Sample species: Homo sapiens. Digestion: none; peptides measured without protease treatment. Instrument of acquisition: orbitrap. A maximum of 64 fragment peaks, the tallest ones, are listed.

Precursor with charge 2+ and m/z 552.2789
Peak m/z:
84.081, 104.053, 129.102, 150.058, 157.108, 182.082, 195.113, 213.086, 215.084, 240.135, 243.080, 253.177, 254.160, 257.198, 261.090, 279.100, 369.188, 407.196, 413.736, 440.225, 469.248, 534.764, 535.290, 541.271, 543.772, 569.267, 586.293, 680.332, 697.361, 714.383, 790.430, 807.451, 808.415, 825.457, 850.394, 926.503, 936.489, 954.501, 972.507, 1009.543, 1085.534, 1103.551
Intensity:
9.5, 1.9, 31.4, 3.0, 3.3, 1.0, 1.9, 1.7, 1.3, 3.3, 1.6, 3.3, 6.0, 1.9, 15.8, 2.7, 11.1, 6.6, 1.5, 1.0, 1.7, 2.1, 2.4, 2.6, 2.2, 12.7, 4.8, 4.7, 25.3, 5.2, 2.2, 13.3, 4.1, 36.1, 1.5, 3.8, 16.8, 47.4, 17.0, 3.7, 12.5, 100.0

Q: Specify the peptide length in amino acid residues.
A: Peptide length = 9 residues.

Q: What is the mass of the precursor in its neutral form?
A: Take the m/z, subtract 1.00728, multiply what remains by 2, and you get 1102.543 Da.

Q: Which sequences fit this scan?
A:
* RPDAEKKEM [0.99]

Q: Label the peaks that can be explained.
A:
- 84.081: imm K-NH3
- 104.053: imm M
- 150.058: y1
- 213.086: internal PD
- 254.160: b2
- 257.198: internal KK
- 261.090: y2-H2O
- 279.100: y2
- 369.188: b3
- 407.196: y3
- 440.225: b4
- 535.290: y4
- 541.271: a5
- 569.267: b5
- 680.332: b6-NH3
- 697.361: b6
- 807.451: b7-H2O
- 825.457: b7
- 850.394: y7
- 926.503: a8
- 936.489: b8-H2O
- 954.501: b8
- 1103.551: parent

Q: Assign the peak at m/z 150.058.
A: The m/z 150.058 peak is y1, meaning the last residue (M), charge 1+.

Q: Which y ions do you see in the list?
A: y1, y2, y3, y4 and y7.